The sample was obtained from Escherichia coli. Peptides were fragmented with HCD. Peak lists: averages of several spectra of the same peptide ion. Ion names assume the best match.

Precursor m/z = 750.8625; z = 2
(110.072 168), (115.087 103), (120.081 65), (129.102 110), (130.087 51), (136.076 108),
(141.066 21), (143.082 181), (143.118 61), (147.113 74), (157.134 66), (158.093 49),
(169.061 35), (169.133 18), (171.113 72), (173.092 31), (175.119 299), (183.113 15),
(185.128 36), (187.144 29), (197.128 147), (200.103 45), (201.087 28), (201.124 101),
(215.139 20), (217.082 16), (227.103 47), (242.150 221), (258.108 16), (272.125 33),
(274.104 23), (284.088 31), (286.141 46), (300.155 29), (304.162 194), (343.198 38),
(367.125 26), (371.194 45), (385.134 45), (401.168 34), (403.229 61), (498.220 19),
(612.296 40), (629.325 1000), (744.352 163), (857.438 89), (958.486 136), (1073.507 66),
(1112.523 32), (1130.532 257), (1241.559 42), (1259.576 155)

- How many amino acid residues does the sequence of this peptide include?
  14 amino acid residues.

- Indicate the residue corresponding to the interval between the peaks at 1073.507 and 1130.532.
  The residue mass of glycine (G) is 57.021, which matches the gap of 57.025.

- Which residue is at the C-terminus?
  That is arginine (R).

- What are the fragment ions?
  y1 +R at 175.119 | y2 +E at 304.162 | y3 +V at 403.229 | y5 +PE at 629.325 | y6 +D at 744.352 | y7 +L at 857.438 | y8 +T at 958.486 | y9 +D at 1073.507 | y10 +G at 1130.532 | y11 +E at 1259.576 | b2 +AA at 143.082 | b3 +V at 242.150 | b4 +E at 371.194 | y1-NH3 at 158.093 | y5-NH3 at 612.296 | y10-H2O at 1112.523 | y11-H2O at 1241.559 | a2 at 115.087 | a4 at 343.198 | internal-AV-CO at 143.118 | internal-AV at 171.113 | internal-TL-CO at 187.144 | internal-TL-H2O at 197.128 | internal-TL at 215.139 | internal-DT at 217.082 | internal-PE at 227.103 | internal-GDT at 274.104 | internal-VEG at 286.141 | internal-AVE at 300.155 | internal-VEGD at 401.168

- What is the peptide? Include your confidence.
  AAVEGDTLDPEVER (confidence 0.99)

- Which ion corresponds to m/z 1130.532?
  m/z 1130.532 corresponds to y10, i.e. the last 10 residues (GDTLDPEVER), charge 1+.

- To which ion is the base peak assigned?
  You are looking at y5 at m/z 629.325, which corresponds to the last 5 residues (PEVER), charge 1+.

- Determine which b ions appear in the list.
  b2, b3 and b4.

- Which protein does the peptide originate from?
  L-fucose mutarotase (fucU, P0AEN8), residues 74 to 87.